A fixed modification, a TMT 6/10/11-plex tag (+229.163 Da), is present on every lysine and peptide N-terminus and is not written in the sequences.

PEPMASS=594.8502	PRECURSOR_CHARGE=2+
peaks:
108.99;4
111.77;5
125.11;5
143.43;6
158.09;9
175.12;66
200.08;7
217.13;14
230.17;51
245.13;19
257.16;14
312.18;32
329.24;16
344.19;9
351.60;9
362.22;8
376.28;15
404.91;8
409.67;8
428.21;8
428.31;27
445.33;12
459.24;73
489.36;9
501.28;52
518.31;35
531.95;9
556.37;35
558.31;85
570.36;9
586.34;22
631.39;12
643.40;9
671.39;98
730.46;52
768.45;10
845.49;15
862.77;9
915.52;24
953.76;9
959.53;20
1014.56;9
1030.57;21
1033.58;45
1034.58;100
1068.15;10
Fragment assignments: y_1-NH3 (158.09), y_1 (175.12), internal-PF-CO (217.13), cleaved tag (230.17), internal-PF (245.13), y_2-NH3 (257.16), internal-PFV (344.19), b_2 (459.24), y_4-NH3 (501.28), y_4 (518.31), b_3 (558.31), prec-NH3 2+ (586.34), y_5 (631.39), a_4 (643.40), b_4 (671.39), y_6 (730.46), b_5 (768.45), y_7 (845.49), b_6 (915.52)
Possible identities:
1. NDVIPFVR [high, 99%]
Elemental formula: C52[13C]4H90N13[15N]O14 | Calculated mass: 1187.6865 Da | Precursor mass error: -0.6 ppm | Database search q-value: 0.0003 | Source protein: Kinetochore associated 1 (KNTC1, A0A8C0PTK0) | Position in protein: 605-612 | Taxon: Canis lupus

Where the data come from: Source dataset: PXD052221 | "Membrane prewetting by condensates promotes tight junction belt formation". The sample was taken from Canis lupus familiaris. Experimental condition: strain: MDCK-II. For digestion, trypsin was used. The mass spectrometer used for acquisition was Orbitrap Fusion Lumos.